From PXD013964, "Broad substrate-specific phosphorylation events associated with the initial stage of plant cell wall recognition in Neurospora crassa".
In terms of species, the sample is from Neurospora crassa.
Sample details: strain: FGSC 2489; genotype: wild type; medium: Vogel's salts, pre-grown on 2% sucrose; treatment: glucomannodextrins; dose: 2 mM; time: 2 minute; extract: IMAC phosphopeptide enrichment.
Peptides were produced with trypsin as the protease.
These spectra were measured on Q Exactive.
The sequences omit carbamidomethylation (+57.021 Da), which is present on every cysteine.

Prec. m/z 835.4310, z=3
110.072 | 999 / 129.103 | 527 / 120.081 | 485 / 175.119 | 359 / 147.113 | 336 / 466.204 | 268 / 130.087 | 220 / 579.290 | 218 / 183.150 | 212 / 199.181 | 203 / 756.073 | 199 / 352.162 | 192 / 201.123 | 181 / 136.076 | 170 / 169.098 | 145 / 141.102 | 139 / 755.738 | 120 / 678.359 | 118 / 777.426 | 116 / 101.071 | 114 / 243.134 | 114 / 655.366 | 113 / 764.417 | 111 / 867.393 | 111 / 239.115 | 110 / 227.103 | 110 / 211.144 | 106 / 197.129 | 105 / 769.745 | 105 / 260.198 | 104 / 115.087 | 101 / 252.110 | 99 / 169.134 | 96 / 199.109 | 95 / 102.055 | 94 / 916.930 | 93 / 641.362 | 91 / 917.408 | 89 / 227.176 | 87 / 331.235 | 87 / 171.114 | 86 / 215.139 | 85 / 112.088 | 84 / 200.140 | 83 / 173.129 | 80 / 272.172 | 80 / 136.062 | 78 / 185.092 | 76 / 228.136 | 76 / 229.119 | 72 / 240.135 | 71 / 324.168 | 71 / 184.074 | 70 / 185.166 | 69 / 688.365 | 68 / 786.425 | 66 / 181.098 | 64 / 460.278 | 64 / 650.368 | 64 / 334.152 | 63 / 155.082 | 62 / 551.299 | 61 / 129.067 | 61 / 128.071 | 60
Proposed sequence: [+42.0106]-ATHNIVVFGGDHCGPEVVLEAIK (0.90)
Elemental formula: C111H174N30O34S
Bond coverage: 11 of 22
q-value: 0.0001
Taxon: Neurospora crassa
Measured neutral mass: 2503.271 Da
Order not fixed by the main ion series: A1-H3, F8-E16, V18-L19
Fragment annotation:
102.055	imm(E)
110.072	imm(H)
120.081	imm(F)
129.103	y(1)-H2O
130.087	y(1)-NH3
147.113	y(1)
260.198	y(2)
324.168	a(3)
331.235	y(3)
334.152	b(3)-H2O
352.162	b(3)
460.278	y(4)
466.204	b(4)
551.299	a(5)
579.290	b(5)
650.368	a(6)
678.359	b(6)
777.426	b(7)
867.393	b(16)++
916.930	b(17)++